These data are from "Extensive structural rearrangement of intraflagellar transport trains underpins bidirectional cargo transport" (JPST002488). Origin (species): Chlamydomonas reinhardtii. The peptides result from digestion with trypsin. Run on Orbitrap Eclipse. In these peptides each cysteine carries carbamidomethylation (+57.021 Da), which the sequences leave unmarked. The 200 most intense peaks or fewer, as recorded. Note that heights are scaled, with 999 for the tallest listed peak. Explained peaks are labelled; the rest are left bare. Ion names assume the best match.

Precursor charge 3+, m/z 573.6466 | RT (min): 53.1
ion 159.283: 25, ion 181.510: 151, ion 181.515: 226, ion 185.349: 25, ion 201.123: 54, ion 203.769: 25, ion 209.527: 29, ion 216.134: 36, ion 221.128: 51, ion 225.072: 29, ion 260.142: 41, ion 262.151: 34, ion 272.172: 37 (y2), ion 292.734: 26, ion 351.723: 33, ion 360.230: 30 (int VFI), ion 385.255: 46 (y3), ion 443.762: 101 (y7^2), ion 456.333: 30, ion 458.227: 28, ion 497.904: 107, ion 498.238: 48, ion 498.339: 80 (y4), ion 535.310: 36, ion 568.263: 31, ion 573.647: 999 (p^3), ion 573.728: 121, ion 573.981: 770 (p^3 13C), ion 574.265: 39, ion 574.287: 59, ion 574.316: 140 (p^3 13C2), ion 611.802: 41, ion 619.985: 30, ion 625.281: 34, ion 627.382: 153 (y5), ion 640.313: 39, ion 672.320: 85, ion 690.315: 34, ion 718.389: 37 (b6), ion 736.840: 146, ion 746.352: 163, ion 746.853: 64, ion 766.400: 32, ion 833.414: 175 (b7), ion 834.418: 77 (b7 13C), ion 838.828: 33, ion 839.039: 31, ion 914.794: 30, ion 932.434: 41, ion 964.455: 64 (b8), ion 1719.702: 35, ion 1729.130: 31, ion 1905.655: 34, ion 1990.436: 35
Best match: RVFISDDMKELIPR
Assignment confidence: confident, 99%
Mods: none
Molecular formula: C76H127N21O22S
Calculated mass: 1717.9185 Da
Error: -0.3 ppm
Matched intensity: 55%
Backbone bonds with an ion: 7 of 13
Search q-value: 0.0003
Observed mass: 1717.918 Da